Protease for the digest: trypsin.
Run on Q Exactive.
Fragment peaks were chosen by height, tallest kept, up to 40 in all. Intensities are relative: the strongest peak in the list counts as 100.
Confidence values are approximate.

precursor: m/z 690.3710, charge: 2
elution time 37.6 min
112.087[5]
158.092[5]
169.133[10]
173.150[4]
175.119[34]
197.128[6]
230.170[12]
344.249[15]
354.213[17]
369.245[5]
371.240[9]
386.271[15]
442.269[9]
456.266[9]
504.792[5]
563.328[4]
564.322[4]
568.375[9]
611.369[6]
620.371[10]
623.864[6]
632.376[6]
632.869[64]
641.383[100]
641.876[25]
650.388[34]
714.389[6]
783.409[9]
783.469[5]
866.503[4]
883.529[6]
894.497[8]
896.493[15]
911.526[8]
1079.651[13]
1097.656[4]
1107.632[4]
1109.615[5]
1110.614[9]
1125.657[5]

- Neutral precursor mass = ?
  First m/z − 1.00728, then × 2: 1378.727 Da.

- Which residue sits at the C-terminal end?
  Residue: arginine (R).

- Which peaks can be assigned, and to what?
  immonium R-NH3	112.087
y1-NH3	158.092
PV-CO internal	169.133
y1	175.119
PV internal	197.128
tag ion	230.170
y3-NH3	354.213
y3	371.240
b1	386.271
b6-H3PO4++	456.266
b7-H3PO4++	504.792
b3-H3PO4	568.375
parent-H3PO4++	641.383
y6	714.389
y7-H3PO4	783.409
b5-H3PO4	783.469
y8-H3PO4	896.493
b6-H3PO4	911.526
b8-H3PO4	1107.632

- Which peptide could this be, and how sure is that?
    [+229.1629]-RIS[+79.9663]QSQPVR	95%
  [+229.1629]-RISQS[+79.9663]QPVR	5%

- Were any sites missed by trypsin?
  The enzyme failed to cut after R1, giving a count of 1.

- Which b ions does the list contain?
  b1.

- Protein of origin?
  E3 ubiquitin-protein ligase UBR5 (UBR5, O95071), residues 1547 to 1555.